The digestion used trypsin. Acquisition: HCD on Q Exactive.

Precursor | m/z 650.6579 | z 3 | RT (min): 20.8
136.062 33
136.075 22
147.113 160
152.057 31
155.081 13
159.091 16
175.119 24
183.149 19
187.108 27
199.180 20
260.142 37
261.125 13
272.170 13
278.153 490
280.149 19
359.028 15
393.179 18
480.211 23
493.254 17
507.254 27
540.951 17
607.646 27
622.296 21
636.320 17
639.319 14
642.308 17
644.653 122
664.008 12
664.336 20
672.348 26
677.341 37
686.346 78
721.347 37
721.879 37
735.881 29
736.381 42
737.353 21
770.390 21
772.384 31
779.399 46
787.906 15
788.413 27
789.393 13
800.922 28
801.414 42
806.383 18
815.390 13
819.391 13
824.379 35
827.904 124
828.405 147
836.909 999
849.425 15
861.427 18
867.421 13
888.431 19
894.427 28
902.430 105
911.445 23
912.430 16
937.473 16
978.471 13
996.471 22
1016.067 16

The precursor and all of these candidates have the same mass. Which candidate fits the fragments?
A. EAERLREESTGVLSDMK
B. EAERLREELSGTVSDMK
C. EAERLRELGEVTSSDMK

The answer is B. A count of matched b and y ions gives 10 for A, 13 for B and 8 for C.

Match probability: 99%
Assignments:
m/z 147.113: y1
m/z 278.153: y2
m/z 393.179: y3
m/z 480.211: y4
m/z 737.353: y7
m/z 824.379: y8
m/z 937.473: y9
m/z 540.951: y14 3+
m/z 607.646: y16 3+
m/z 507.254: b8 2+
m/z 686.346: b12 2+
m/z 735.881: b13 2+
m/z 779.399: b14 2+
m/z 836.909: b15 2+
m/z 902.430: b16 2+
m/z 260.142: y2-H2O
m/z 261.125: y2-NH3
m/z 996.471: b8-NH3
m/z 677.341: b12-H2O 2+
m/z 770.390: b14-H2O 2+
m/z 827.904: b15-H2O 2+
m/z 644.653: prec-H2O 3+
m/z 187.108: int VS
m/z 736.381: b13 2+ iso1
m/z 828.405: b15-H2O 2+ iso1